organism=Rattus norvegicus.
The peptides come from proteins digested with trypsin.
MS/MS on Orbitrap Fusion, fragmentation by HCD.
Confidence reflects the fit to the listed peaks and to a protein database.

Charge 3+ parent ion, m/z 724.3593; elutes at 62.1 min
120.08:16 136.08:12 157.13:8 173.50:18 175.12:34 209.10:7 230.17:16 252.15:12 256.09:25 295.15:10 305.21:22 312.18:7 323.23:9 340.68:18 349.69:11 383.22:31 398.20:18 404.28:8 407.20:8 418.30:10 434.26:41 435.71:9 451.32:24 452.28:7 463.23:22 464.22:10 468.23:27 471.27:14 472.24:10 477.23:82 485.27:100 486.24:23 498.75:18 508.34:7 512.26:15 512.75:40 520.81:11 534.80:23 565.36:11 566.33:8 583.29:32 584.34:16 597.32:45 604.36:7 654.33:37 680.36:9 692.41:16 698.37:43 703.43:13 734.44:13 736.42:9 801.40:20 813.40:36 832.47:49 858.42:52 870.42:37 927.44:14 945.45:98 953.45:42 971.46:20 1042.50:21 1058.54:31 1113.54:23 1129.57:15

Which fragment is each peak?
175.12 (y1), 312.18 (y2), 383.22 (y3), 512.26 (y4), 583.29 (y5), 654.33 (y6), 801.40 (y7), 858.42 (y8), 945.45 (y9), 1058.54 (y10), 1129.57 (y11), 434.26 (b1), 597.32 (b2), 698.37 (b3), 813.40 (b4), 870.42 (b5), 971.46 (b6), 1042.50 (b7), 1113.54 (b8), 295.15 (y2-NH3), 927.44 (y9-H2O), 464.22 (y9-H2O 2+), 680.36 (b3-H2O), 953.45 (b6-H2O), 209.10 (AH internal), 120.08 (immonium F), 136.08 (immonium Y), 305.21 (intact tag)

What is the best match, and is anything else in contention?
[TMTpro]-EYTDGTAALSGFAAEAHR [almost certain, 99%]

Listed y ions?
y1, y2, y3, y4, y5, y6, y7, y8, y9, y10 and y11.

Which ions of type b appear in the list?
b1, b2, b3, b4, b5, b6, b7 and b8.